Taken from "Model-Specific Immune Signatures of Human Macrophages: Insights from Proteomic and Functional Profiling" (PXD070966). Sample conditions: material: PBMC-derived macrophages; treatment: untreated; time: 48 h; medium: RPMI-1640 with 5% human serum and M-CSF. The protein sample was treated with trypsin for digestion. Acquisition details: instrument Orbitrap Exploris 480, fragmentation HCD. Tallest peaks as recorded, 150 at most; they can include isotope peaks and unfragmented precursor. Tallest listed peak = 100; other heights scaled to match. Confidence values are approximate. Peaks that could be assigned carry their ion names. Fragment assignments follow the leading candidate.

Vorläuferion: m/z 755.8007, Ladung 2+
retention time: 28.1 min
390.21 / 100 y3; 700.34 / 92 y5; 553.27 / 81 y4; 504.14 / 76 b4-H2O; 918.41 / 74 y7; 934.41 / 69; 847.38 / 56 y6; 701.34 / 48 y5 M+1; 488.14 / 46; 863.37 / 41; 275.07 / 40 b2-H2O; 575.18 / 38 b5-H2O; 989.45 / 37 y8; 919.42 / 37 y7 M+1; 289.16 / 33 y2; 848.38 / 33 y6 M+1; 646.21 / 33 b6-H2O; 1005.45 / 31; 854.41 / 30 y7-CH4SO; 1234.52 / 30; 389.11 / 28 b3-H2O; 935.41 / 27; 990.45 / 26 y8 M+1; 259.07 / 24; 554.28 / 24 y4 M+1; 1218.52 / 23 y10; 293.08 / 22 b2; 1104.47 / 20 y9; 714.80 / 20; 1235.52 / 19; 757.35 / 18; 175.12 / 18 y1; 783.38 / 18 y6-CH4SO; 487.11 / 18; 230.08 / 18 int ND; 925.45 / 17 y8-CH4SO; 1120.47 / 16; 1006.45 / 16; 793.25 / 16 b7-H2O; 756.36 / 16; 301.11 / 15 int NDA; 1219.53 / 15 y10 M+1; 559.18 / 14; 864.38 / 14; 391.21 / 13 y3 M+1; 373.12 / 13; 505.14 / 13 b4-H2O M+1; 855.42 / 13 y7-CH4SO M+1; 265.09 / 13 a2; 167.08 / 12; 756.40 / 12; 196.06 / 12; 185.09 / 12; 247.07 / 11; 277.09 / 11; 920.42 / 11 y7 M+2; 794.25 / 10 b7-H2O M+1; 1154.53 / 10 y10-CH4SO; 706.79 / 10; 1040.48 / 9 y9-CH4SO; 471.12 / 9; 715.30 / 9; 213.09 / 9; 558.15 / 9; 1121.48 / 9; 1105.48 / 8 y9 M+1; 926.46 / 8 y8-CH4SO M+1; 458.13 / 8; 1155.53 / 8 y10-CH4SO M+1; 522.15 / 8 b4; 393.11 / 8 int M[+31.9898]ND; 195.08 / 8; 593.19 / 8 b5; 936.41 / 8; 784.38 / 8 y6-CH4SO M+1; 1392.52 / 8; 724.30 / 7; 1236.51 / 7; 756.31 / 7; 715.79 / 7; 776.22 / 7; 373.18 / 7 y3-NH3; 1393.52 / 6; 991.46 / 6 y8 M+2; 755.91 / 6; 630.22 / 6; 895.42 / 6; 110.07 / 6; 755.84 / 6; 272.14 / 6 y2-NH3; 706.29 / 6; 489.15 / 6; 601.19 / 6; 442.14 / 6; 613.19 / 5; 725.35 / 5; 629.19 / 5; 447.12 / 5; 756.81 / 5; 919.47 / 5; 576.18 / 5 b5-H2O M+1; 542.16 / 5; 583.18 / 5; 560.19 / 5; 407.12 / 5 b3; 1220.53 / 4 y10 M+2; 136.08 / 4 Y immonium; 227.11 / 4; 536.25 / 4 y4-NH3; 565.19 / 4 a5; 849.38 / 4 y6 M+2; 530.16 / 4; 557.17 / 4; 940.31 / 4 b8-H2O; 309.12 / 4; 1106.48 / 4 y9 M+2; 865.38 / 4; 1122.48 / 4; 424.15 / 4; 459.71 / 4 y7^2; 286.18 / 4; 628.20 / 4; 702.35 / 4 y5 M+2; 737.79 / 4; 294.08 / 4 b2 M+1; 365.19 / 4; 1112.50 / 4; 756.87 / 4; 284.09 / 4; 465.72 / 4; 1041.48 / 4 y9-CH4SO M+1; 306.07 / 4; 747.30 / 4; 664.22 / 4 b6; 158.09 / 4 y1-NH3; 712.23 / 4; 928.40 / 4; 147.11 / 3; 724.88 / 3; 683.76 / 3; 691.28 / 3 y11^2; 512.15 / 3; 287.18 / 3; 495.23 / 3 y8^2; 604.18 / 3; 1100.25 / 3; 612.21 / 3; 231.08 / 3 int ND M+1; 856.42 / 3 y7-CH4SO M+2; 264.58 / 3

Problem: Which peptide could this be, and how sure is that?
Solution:
#1 EM[+31.9898]NDAAM[+15.9949]FYTNR: 90%

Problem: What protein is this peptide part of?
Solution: Adenylyl cyclase-associated protein 1 (CAP1, Q01518), residues 156 to 167.